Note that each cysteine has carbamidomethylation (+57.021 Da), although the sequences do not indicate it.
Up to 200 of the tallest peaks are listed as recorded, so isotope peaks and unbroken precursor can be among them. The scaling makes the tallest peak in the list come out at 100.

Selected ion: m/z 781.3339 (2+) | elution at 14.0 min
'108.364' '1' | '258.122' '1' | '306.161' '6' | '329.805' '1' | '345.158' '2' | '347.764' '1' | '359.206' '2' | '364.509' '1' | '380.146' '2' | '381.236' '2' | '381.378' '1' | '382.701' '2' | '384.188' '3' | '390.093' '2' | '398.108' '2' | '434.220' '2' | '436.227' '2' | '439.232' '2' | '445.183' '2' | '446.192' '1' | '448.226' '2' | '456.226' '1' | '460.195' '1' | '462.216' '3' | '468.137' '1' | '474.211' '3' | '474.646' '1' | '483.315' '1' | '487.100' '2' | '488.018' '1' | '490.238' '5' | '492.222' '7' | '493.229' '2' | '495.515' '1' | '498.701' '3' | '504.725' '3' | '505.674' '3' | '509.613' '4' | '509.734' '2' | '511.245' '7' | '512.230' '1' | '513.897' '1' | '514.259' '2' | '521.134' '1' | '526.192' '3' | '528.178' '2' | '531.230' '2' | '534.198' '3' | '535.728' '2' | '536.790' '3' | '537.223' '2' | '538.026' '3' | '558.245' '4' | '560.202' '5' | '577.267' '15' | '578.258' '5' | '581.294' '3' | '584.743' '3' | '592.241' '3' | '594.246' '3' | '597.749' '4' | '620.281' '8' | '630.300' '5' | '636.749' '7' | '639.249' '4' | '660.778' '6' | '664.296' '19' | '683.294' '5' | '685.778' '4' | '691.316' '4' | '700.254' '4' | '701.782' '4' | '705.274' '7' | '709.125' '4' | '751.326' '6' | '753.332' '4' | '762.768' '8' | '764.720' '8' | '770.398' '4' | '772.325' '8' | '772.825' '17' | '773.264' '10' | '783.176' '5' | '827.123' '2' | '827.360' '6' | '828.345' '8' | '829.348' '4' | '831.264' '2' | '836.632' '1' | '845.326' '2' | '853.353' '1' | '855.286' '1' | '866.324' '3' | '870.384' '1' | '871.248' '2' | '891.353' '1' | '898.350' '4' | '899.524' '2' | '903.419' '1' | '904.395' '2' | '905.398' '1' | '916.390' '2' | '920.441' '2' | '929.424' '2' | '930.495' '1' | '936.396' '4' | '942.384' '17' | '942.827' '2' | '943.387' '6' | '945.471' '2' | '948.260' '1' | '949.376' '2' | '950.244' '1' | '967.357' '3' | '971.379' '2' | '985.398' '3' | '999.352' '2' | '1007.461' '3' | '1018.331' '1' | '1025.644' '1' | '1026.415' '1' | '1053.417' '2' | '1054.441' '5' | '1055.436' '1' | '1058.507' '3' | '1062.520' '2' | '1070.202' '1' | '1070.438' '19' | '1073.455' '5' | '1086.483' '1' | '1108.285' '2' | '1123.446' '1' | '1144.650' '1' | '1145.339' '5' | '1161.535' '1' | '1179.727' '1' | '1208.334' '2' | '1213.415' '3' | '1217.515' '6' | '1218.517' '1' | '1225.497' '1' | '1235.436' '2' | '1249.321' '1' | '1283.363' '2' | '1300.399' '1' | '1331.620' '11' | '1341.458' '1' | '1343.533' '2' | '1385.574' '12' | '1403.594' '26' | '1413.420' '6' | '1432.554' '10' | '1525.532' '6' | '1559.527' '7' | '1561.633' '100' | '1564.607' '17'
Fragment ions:
490.238  y6
577.267  y7
664.296  y8
827.360  y9
942.384  y10
1070.438  y11
535.728  y11^2
1217.515  y12
1403.594  y13
345.158  b3
492.222  b4
620.281  b5
985.398  b8
1053.417  y11-NH3
1385.574  y13-H2O
474.211  b4-H2O
1225.497  b12-H2O
772.325  p-H2O^2
772.825  p-NH3^2
493.229  b4+i
943.387  y10+i
1218.517  y12+i
Shortlist: {"SAWFQDYSSGGGGSR": 0.99}
Modified residues: none
Intensity explained: 28%
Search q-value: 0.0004
Species: Mus musculus
Neutral mass: 1560.653 Da

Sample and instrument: The sample was prepared from Mus musculus. Recorded for this sample: strain: C2C12; material: myoblast cells; treatment: mVenus antibody immunoprecipitation; time: 48 hours after transfection; medium: DMEM with 10% fetal bovine serum. Proteins were cut into peptides with trypsin. Note that the instrument was timsTOF Pro.